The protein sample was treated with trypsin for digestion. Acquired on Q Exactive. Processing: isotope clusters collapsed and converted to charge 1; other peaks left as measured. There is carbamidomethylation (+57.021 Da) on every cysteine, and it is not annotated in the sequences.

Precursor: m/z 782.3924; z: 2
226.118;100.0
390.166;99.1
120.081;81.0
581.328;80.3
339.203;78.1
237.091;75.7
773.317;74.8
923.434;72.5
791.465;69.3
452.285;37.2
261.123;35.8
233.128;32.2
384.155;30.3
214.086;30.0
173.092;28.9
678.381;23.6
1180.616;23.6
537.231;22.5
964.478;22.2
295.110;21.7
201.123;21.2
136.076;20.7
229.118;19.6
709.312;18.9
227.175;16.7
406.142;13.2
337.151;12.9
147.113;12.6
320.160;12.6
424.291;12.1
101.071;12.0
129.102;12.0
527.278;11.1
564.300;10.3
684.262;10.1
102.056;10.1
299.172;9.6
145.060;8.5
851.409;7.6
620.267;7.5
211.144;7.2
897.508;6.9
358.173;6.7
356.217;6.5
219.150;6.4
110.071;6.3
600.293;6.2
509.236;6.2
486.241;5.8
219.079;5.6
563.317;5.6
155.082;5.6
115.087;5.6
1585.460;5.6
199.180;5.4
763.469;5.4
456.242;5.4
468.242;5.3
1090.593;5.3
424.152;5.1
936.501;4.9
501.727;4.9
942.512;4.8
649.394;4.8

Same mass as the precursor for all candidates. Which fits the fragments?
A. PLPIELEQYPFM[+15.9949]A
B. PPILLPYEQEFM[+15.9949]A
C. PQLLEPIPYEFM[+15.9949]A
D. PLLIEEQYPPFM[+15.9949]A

C, PQLLEPIPYEFM[+15.9949]A. Number of matched b and y ions: 4 for A, 3 for B, 10 for C and 4 for D.

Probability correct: 99%
What each peak is: 226.12 is b2, 390.17 is internal PYE, 120.08 is imm F, 581.33 is b5, 339.20 is b3, 237.09 is y2, 773.32 is y6, 791.47 is b7, 452.29 is b4, 261.12 is internal PY, 233.13 is internal PY-CO, 384.16 is y3, 173.09 is y2-CH4SO, 678.38 is b6, 1180.62 is b10, 537.23 is internal PYEF, 295.11 is internal FM[+15.9949], 136.08 is imm Y, 227.18 is internal LL, 406.14 is internal EFM[+15.9949]-H2O, 320.16 is y3-CH4SO, 424.29 is a4, 101.07 is imm Q, 564.30 is b5-NH3, 102.06 is imm E, 211.14 is internal PI, 356.22 is internal LLE, 219.08 is y2-H2O, 563.32 is b5-H2O, 199.18 is internal LL-CO, 763.47 is a7, 424.15 is internal EFM[+15.9949]